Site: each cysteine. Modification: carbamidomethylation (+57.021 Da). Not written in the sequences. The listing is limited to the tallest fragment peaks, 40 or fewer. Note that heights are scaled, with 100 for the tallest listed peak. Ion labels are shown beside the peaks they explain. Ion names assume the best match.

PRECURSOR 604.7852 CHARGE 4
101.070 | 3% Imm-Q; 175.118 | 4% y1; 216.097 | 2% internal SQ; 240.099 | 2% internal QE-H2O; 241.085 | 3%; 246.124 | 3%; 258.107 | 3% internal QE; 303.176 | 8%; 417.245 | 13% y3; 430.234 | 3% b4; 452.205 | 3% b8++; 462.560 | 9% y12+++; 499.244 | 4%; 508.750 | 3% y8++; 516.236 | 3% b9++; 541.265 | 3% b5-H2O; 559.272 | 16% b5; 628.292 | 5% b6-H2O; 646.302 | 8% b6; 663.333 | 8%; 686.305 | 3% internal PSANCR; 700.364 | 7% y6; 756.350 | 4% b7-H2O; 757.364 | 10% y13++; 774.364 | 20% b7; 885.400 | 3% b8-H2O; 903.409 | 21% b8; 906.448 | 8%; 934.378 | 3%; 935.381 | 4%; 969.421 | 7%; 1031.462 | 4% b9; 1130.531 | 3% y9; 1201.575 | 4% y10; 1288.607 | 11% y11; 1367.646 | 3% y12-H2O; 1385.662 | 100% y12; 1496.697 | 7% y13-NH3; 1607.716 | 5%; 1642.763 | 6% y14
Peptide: KTEAESQEQPSANCRPADLER
Match probability: 99%
PTMs: only the fixed ones
Chemical formula: C96H158N32O39S
Theoretical neutral mass: 2415.1085 Da
Mass error: +1.3 ppm
Intensity explained: 84%
Residues whose order the peaks leave open: K1-A4, C14-R15, P16-D18, L19-E20

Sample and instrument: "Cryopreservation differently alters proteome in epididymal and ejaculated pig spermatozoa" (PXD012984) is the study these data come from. Sample organism: Sus scrofa domesticus. Sample details: material: spermatozoa. Cleavage enzyme: trypsin. Instrument: TripleTOF 5600.